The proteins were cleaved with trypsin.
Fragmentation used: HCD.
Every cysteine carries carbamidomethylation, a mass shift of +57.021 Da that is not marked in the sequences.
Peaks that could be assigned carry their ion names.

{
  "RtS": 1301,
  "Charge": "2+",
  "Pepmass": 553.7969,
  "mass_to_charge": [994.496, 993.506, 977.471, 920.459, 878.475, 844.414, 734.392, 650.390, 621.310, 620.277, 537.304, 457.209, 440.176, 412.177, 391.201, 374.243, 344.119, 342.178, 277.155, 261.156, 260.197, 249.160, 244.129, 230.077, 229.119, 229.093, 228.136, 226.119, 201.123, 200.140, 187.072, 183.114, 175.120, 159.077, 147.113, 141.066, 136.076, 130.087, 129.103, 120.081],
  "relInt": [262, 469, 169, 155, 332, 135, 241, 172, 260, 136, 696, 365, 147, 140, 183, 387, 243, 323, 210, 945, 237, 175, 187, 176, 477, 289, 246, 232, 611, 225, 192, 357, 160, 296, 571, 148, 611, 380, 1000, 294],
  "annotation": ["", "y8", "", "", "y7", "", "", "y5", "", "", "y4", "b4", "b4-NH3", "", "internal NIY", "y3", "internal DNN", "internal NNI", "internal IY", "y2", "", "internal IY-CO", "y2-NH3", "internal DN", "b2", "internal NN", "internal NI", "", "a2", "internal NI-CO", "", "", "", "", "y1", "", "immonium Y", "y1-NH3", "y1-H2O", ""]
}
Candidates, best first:
* LDNNIYINK [99%]
Calculated monoisotopic mass: 1105.5768 Da; Precursor mass error: +2.2 ppm; Intensity explained: 73%; Bonds covered: 7 of 8; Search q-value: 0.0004; Neutral mass: 1105.579 Da